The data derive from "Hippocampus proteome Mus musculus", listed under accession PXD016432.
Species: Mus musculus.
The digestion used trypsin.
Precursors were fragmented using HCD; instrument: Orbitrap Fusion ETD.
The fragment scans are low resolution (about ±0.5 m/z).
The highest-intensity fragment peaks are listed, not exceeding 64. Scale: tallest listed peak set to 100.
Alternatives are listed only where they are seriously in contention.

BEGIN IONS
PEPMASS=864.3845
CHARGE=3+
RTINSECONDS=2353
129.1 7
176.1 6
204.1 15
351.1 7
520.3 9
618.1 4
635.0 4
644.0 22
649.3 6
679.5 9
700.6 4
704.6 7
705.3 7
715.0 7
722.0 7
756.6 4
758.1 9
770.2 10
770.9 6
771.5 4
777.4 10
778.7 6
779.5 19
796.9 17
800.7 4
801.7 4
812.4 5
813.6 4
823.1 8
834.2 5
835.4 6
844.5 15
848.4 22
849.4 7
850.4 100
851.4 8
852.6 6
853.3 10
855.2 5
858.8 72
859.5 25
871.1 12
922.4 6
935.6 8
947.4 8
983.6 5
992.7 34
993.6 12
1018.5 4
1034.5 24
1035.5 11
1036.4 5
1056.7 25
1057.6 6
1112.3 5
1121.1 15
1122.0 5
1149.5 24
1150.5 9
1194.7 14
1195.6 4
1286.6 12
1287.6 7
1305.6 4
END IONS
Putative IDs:
- [Carbamyl]-C[Carbamidomethyl]FEKNEAIQAAHDSVAQEGQC[Carbamidomethyl]R, high
PTMs: carbamylation on the N-terminus, carbamidomethylation on C1 and carbamidomethylation on C21; Calculated mass: 2590.1289 Da; Error: +1.1 ppm; Share of listed intensity explained: 60%; Cleavages seen: 17 of 21; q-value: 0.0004; Species: Mus musculus; Measured neutral mass: 2590.132 Da
What each peak is:
858.8	precursor-H2O+++
992.7	y18++
1056.7	y19++
1034.5	y9+
1149.5	y10+
848.4	y7+
644.0	y11++
779.5	b13++
796.9	y21+++
1121.1	y20++
204.1	b1+
1194.7	y21++
1286.6	y11+
871.1	y16++
777.4	y6+
1150.5	y10+ isotope
520.3	y4+
679.5	y12++
823.1	b14++
935.6	y17++
947.4	y8+
849.4	y7+ isotope
722.0	b12++
351.1	b2+
705.3	b5-NH3+
715.0	y13++
835.4	y15++
922.4	b7+
649.3	y5+
176.1	a1+
983.6	y18-H2O++
1018.5	b8-NH3+
635.0	y11-H2O++
1305.6	b11+